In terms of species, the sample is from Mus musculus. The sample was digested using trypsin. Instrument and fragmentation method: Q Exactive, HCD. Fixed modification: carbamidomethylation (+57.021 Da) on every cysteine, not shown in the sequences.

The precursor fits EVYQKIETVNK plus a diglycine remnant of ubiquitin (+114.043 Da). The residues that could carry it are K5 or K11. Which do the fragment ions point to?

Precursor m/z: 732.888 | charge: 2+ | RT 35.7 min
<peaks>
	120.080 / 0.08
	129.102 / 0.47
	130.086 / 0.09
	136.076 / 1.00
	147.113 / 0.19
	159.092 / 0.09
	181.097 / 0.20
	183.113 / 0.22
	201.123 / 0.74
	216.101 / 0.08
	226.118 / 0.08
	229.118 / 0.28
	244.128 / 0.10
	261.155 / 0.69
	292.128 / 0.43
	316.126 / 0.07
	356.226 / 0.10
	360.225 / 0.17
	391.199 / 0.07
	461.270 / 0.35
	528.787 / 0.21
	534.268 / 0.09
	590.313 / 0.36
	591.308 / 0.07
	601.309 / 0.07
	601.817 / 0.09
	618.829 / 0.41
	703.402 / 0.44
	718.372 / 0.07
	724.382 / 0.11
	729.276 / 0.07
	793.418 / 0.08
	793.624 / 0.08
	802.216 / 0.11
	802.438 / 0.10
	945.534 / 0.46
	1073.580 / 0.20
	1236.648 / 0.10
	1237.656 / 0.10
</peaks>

Take y4 at 461.270, y5 at 590.313 and y6 at 703.402: this evidence fits K5 and not K11. Position of the modification: K5. Written out: EVYQK(gg)IETVNK.

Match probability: 99%
Fragment ions:
129.102	y1-18
130.086	y1-17
136.076	Y immonium
147.113	y1
201.123	a2
229.118	b2
244.128	y2-17
261.155	y2
292.128	internal YQ
356.226	internal K(gg)I
360.225	y3
391.199	internal VYQ
461.270	y4
528.787	y8-17^2
534.268	internal YQK(gg)
590.313	y5
618.829	y9^2
703.402	y6
945.534	y7
1236.648	y9
1237.656	y9 M+1